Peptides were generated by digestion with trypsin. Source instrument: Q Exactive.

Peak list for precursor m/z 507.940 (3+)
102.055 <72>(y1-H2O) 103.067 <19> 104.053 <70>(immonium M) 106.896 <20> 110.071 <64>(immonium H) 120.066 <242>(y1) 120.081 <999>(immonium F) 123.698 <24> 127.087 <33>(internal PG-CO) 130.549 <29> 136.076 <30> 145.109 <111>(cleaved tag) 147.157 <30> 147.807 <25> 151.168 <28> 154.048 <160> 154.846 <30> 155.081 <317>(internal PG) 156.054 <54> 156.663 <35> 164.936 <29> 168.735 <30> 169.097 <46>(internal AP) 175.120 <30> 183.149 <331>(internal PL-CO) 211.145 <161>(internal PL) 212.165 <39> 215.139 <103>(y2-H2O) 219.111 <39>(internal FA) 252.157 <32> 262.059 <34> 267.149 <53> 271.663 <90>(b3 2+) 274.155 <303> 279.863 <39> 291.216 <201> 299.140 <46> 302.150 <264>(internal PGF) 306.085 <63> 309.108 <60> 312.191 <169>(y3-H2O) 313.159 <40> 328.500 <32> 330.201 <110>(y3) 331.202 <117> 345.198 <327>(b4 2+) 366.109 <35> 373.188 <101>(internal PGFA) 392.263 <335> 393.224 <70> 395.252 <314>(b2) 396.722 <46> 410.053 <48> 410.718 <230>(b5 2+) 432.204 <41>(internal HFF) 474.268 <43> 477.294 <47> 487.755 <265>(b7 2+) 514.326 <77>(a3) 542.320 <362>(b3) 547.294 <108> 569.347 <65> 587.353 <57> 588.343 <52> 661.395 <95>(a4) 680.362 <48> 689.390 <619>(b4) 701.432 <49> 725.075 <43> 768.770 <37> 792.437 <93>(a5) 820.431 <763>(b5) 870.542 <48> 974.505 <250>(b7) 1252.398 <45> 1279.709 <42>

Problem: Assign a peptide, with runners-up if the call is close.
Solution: [+144.1021]-LHFFMPGFAPLT
How sure: 0.99
Also possible: nothing close

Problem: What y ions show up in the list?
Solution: y1 and y3.

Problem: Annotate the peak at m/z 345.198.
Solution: It is b4 2+ at m/z 345.198: the first 4 residues (LHFF), charge 2+.

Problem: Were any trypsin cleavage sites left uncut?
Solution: No.

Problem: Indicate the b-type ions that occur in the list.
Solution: b2, b3, b4, b5 and b7.